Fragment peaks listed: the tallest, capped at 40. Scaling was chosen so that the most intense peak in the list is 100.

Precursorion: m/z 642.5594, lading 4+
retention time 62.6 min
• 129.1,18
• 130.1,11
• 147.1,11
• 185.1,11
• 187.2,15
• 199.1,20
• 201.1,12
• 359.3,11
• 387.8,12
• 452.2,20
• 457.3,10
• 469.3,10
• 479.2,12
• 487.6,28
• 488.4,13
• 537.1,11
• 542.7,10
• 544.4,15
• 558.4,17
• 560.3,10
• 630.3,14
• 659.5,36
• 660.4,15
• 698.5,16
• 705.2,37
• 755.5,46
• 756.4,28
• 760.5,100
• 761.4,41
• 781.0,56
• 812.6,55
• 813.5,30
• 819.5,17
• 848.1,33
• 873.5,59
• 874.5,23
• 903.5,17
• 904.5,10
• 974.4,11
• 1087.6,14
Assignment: KKTDDDAEAICS(-18.01)M(+15.99)CNALTTAQIVK 80%
Precursor neutral mass: 2566.208 Da
Fragment ions:
y1-H2O+ or b2++ 129.1
y1+ 147.1
y3+ 359.3
b7++ 387.8
b8++ 452.2
y4-H2O+ 469.3
b10++ 544.4
y5+ 558.4
a5+ 560.3
b12++ 630.3
y6+ 659.5
y6+ M+1 660.4
b14++ 755.5
y7+ 760.5
y7+ M+1 761.4
b15++ 812.6
b16++ 848.1
y8+ 873.5
y8+ M+1 874.5
b8+ 903.5
b9+ 974.4
b10+ 1087.6

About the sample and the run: organism=Mus musculus. The digestion used trypsin. These are HCD spectra acquired on Orbitrap Fusion. Fragment m/z values are accurate only to about 0.5.